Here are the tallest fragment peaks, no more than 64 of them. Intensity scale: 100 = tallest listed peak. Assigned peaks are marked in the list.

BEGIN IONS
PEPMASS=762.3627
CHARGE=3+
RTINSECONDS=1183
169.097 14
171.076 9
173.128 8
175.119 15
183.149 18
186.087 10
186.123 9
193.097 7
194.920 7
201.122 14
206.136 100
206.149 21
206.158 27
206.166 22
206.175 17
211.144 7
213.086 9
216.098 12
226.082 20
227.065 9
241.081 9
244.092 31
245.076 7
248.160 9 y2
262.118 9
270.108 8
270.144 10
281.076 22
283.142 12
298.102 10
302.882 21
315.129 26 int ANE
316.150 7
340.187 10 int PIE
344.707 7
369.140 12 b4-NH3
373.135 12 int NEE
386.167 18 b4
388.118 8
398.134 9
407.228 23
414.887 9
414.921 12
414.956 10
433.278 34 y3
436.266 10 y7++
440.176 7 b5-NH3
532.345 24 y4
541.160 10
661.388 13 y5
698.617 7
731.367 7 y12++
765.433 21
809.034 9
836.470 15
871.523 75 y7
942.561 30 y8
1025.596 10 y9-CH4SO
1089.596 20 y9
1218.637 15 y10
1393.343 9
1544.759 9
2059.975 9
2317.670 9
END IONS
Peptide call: AANEAGYFNEEM[Oxidation]APIEVK[Carbamidomethyl]TK (prob. 0.90)
PTMs: oxidation on M12 and carbamidomethylation on K18
Chemical formula: C99H153N25O35S
Theoretical neutral mass: 2284.0682 Da
Mass error: -0.8 ppm
Cleavages seen: 10 of 19
Source protein: 3-ketoacyl-CoA thiolase, mitochondrial (Acaa2, Q8BWT1)
Species: Mus musculus

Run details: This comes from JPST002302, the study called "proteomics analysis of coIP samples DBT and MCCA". The sample comes from Mus musculus. Cleaved with trypsin. Acquisition details: instrument Q Exactive, fragmentation HCD.